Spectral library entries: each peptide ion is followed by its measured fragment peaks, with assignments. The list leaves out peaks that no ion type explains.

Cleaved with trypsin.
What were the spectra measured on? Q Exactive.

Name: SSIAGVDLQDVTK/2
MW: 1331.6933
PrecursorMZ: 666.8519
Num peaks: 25
129.102 53 y1-18
130.087 27 y1-17
147.076 16 a2
147.113 52 y1
157.061 16 b2-18
173.128 17 int(SI-28)
175.072 26 b2
201.124 23 int(SI)
242.150 31 int(LQ)
244.093 22 int(QD)
248.161 28 y2
270.145 100 b3-18
272.124 23 int(GVD)
288.157 26 b3
343.161 23 int(QDV)
347.230 17 y3
357.177 37 int(DLQ)
462.257 38 y4
472.204 33 int(DLQD)
590.316 22 y5
703.403 33 y6
818.426 61 y7
917.490 14 y8
974.520 85 y9
1045.557 68 y10
How sure: fairly confident

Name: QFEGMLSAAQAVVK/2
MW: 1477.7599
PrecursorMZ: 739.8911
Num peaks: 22
101.070 38 a1
102.056 40 imm(E)
104.054 14 imm(M)
120.081 100 imm(F)
129.103 31 y1-18
147.113 13 y1
171.113 29 int(AV)
187.071 52 int(EG)
246.181 18 y2
248.140 59 a2
258.124 21 b2-18
259.107 43 b2-17
271.142 17 int(AAQ)
276.135 15 b2
342.177 13 int(AAQA)
345.248 15 y3
416.286 22 y4
445.173 69 b4-17
773.450 58 y8
886.536 18 y9
935.444 24 b9
1017.573 72 y10
How sure: confident

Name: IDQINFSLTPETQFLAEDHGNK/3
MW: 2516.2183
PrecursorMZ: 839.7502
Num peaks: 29
110.072 37 imm(H)
120.082 66 imm(F)
129.103 48 y1-18
147.113 37 y1
197.129 19 int(LT-18)
199.108 29 int(TP)
201.125 46 a2
215.140 16 int(LT)
227.103 42 int(PE)
228.135 21 int(IN)
229.119 44 b2
234.125 33 int(NF-28)
244.093 58 int(DQ)
262.120 39 int(NF)
310.140 22 int(TPE-18)
328.151 26 int(TPE)
339.167 13 b3-18
357.178 100 b3
455.241 57 y4
456.208 13 int(PETQ)
570.265 30 y5
699.304 37 y6
770.346 79 y7
883.426 45 y8
1030.490 58 y9
1158.551 14 y10
1259.595 31 y11
1467.669 19 y13-18
1485.692 49 y13
How sure: confident